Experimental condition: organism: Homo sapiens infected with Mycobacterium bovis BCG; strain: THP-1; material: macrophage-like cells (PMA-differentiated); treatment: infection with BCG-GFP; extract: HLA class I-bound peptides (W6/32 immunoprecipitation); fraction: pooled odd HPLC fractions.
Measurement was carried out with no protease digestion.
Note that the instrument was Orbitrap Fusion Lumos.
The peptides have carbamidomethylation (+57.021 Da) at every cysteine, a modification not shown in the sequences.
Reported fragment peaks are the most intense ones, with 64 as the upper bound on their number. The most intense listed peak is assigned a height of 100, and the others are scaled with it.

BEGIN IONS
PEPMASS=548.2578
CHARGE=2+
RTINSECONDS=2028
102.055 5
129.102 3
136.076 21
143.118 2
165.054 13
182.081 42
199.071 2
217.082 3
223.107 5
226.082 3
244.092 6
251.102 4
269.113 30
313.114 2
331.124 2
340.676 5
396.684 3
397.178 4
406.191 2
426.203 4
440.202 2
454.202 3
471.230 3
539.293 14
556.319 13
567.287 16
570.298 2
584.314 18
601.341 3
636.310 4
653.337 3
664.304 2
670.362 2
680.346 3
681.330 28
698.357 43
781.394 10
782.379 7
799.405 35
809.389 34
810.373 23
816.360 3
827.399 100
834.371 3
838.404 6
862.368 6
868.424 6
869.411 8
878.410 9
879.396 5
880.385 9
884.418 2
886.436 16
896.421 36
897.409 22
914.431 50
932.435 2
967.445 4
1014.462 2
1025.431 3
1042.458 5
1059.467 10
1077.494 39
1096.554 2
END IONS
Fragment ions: {"b7": 827.399, "b8": 914.431, "b6": 698.357, "y1": 182.081, "b8-H2O": 896.421, "a7": 799.405, "b7-H2O": 809.389, "y2": 269.113, "b6-NH3": 681.330, "b7-NH3": 810.373, "b8-NH3": 897.409, "Imm-Y": 136.076, "b5": 584.314, "a8": 886.436, "b5-NH3": 567.287, "a5": 556.319, "y7": 838.404, "internal NE": 244.092, "Imm-E": 102.055, "b6-H2O(2+)": 340.676, "y2-H2O": 251.102, "y8": 967.445, "b3-NH3": 397.178, "b4": 471.230, "b4-NH3": 454.202, "internal NE-H2O": 226.082, "b6-H2O": 680.346, "internal ES": 217.082, "a6": 670.362, "internal ES-H2O": 199.071, "internal NES-H2O": 313.114, "internal NES": 331.124}
Proposed sequence: QERGINESY
Match probability: 0.99
Other possibilities: none
Calculated monoisotopic mass: 1094.4993 Da; Matched intensity: 75%; Protein: Palmitoyl-protein thioesterase 1 (PPT1, P50897); Order taken from the database: R3-G4